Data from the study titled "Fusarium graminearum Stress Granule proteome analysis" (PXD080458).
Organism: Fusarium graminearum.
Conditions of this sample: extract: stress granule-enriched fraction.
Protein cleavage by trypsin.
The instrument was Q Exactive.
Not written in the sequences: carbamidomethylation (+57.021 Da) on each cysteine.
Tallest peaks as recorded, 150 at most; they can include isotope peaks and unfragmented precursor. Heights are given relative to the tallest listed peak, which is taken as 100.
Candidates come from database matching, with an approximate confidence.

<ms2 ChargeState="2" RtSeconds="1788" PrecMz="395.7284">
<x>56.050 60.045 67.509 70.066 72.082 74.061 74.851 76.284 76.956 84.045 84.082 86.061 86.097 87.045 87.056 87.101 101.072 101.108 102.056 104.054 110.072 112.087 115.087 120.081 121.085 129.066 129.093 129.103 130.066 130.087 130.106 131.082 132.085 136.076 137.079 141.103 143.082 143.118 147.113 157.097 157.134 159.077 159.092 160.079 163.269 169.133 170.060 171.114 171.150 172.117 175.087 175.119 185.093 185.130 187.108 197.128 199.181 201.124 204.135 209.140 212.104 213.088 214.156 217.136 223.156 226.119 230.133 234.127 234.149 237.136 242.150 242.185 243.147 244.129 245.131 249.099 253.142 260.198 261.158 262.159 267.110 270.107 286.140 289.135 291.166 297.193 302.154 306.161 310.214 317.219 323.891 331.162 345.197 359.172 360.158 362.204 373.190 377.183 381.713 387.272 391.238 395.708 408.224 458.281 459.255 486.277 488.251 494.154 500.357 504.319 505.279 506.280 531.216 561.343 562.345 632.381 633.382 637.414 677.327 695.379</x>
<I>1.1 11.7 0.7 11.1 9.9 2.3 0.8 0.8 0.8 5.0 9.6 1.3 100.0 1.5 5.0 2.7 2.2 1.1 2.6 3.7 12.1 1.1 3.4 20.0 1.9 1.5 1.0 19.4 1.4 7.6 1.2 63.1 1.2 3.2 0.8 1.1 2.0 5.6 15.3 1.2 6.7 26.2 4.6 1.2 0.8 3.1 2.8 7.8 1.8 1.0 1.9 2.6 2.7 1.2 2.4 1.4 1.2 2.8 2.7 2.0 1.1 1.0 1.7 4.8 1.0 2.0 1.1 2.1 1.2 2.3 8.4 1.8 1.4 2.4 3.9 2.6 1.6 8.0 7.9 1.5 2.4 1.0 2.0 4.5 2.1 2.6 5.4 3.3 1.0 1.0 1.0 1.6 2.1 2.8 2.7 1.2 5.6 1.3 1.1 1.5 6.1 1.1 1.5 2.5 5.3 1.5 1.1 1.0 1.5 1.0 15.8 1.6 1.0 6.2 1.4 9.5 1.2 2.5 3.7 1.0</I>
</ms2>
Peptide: SAAGIMLK
Certainty: 99%
Other candidates: none
Mods: none | Calculated mass: 789.4419 Da | Error: +0.5 ppm | Matched intensity: 60% | Backbone bonds with an ion: 6 of 7 | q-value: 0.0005 | Protein match: Importin N-terminal domain-containing protein (FUG_LOCUS331739, A0A2H3HR43) | Residues: 75-82 | Order not fixed by the main ion series: S1-A2
Fragment assignments: 86.097 is imm(L/I), 131.082 is a(2), 159.077 is b(2), 129.103 is y(1)-H2O, 147.113 is y(1), 60.045 is a(1), 84.082 is imm(K-NH3), 632.381 is y(6), 242.150 is int. AGI, 260.198 is y(2), 171.114 is int. GI, 130.087 is y(1)-NH3, 561.343 is y(5), 391.238 is y(3), 373.190 is int. AGIM, 143.118 is int. GI-CO, 302.154 is int. GIM, 217.136 is int. IM-CO, 245.131 is int. IM, 104.054 is imm(M), 115.087 is int. AA-CO, 87.101 is imm(L/I) 13C, 101.072 is int. AG-CO, 143.082 is int. AA, 242.185 is y(2)-H2O, 129.066 is int. AG, 562.345 is y(5) 13C, 132.085 is a(2) 13C, 633.382 is y(6) 13C, 160.079 is b(2) 13C, 130.106 is y(1)-H2O 13C, 101.108 is imm(K), 212.104 is b(3)-H2O, 504.319 is y(4), 172.117 is int. GI 13C